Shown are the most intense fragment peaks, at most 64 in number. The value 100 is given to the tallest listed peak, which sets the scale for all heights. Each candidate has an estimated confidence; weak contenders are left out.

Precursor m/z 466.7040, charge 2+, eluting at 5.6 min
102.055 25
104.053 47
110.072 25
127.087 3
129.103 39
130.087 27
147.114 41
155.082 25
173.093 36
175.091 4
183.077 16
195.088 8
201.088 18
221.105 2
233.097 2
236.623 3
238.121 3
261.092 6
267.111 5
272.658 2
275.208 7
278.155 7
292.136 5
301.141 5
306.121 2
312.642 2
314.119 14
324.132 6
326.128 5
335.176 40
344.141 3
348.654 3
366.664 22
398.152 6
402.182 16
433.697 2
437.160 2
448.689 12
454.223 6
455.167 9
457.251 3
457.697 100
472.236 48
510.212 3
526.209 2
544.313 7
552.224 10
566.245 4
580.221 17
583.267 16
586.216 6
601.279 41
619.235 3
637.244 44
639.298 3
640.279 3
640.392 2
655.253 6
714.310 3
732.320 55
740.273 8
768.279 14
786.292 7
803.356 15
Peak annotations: y1 = 147.114; y2 = 278.155; y3 = 335.176; y4 = 472.236; y4²⁺ = 236.623; y5 = 601.279; y5²⁺ = 301.141; y6 = 732.320; y6²⁺ = 366.664; y7 = 803.356; y7²⁺ = 402.182; b2 = 201.088; b6 = 655.253; b7 = 786.292; y1-H2O = 129.103; y1-NH3 = 130.087; y4-H2O = 454.223; y5-H2O = 583.267; y5-H2O²⁺ = 292.136; y6-H2O = 714.310; b2-H2O = 183.077; b3-H2O = 314.119; b5-H2O = 580.221; b6-H2O = 637.244; b7-H2O = 768.279; a1 = 102.055; a2 = 173.093; precursor-H2O²⁺ = 457.697; int(HG) = 195.088; int(ME-CO) = 233.097; int(ME) = 261.092; int(EH) = 267.111; int(EHG-H2O) = 306.121; int(EHG) = 324.132; int(HGM) = 326.128; int(MEH) = 398.152; immonium M = 104.053; immonium H = 110.072
Best candidate: EAMEHGMK, high, 99%
Modified residues: none

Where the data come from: The sample originates from Acididesulfobacillus acetoxydans. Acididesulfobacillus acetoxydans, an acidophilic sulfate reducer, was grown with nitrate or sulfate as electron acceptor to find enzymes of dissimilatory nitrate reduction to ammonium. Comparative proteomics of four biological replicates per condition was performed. The sample: strain: DSM 29876; material: cells; medium: anoxic basal medium with glycerol and yeast extract; time: mid-exponential phase; treatment: sulfate as electron acceptor (20 mM sulfate). Cleavage enzyme: trypsin. Setup: Orbitrap Exploris 480, HCD.